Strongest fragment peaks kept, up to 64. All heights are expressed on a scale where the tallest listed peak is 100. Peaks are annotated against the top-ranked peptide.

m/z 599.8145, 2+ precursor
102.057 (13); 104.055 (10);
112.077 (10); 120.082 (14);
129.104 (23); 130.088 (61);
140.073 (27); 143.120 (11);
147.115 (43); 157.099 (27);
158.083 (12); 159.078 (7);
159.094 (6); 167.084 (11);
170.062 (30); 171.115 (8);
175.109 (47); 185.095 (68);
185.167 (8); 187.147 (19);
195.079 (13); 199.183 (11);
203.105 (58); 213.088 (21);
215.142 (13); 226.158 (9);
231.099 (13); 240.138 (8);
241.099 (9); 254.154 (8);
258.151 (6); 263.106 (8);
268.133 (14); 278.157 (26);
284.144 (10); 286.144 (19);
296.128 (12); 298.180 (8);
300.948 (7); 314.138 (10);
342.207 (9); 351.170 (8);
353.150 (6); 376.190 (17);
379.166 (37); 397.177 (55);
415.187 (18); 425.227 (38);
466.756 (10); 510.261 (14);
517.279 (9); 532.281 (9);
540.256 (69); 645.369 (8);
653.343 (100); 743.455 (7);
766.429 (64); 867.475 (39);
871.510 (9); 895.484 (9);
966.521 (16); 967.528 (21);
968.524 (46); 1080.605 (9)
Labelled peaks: y1+ +K 147.12, y2+ +M 278.16, y3+ +F 425.23, y4+ +D 540.26, y5+ +I 653.34, y6+ +L 766.43, y7+ +T 867.48, y8+ +T 968.52, b2+ +ET 231.10, y1-H2O+ 129.10, y1-NH3+ 130.09, b2-H2O+ 213.09, b3-H2O+ 314.14, b4-H2O+ 415.19, a1+ 102.06, a2+ 203.11, internal TL-CO 187.15, internal TL 215.14, internal DF 263.11, internal LID 342.21, internal IDF 376.19, immonium M 104.06, immonium F 120.08
Proposed peptides:
- ETTTLIDFMK, 99%
Mods: none; Calculated monoisotopic mass: 1197.5951 Da; Intensity explained: 54%; Backbone bonds with an ion: 8 of 9; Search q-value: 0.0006; Source protein: N-acetyldiaminopimelate deacetylase (CKN69_12905, A0A7Z8CWR7); Residues whose order the peaks leave open: E1-T2

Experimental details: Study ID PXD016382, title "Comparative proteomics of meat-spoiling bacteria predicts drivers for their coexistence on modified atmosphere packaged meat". Proteolysis was carried out with trypsin. Setup: Q Exactive HF-X, HCD.